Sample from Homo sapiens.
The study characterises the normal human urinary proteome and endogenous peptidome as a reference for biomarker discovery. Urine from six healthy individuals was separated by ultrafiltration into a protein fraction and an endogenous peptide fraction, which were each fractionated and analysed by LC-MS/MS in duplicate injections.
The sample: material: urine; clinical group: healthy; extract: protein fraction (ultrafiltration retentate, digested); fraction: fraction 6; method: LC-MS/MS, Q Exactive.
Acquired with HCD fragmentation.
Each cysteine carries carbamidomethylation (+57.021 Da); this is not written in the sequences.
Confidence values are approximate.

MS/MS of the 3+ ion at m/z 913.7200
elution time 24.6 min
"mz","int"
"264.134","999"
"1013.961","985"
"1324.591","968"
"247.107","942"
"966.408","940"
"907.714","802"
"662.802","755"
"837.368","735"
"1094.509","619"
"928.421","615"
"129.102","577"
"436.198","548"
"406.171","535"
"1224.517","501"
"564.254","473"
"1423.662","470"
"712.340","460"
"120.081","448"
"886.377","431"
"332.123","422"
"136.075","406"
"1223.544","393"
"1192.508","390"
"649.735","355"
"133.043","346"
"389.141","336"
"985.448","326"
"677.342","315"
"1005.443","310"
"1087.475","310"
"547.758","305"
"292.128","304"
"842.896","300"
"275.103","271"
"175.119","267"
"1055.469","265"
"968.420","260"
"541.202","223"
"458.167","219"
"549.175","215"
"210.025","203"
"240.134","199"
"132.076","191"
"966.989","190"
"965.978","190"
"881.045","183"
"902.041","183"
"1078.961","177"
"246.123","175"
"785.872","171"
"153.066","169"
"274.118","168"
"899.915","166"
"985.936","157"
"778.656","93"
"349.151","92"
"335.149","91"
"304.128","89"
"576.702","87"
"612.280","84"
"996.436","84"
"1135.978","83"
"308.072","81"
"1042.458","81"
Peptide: QYGGCM[Oxidation]GNGNNFVTEKECLQTCR
How sure: firm, 99%
Competing matches: none found
Mods: oxidation on M6; Formula: C109H171N35O40S4; Monoisotopic mass: 2738.1305 Da; Error: +2.8 ppm; Explained intensity: 76%; Bonds covered: 21 of 22; Organism: Homo sapiens; Precursor neutral mass: 2738.138 Da; Order not shown by the fragments: Q1-Y2
What each peak is: 264.134: a2+ | 1013.961: y17++ | 1324.591: y10+ | 966.408: y7+ | 907.714: p-H2O+++ | 662.802: y10++ | 837.368: y6+ | 1094.509: y8+ | 928.421: y15++ | 436.198: y3+ | 406.171: b4+ | 1224.517: y21++ | 564.254: y4+ | 1423.662: y11+ | 712.340: y11++ | 120.081: immonium F | 332.123: b3-NH3+ | 136.075: immonium Y | 1223.544: y9+ | 1192.508: y21-CH4SO++ | 133.043: immonium C(cam) | 389.141: b4-NH3+ | 985.448: y16++ | 677.342: y5+ | 1005.443: y17-NH3++ | 1087.475: y18++ | 547.758: y8++ | 292.128: b2+ | 842.896: y13++ | 275.103: b2-NH3+ | 175.119: y1+ | 1055.469: y18-CH4SO++ | 549.175: b5-NH3+ | 1078.961: y18-NH3++ | 785.872: y12++ | 274.118: b2-H2O+ | 899.915: y14++ | 349.151: b3+ | 335.149: y2+ | 612.280: y9++ | 308.072: internal CM[Oxidation]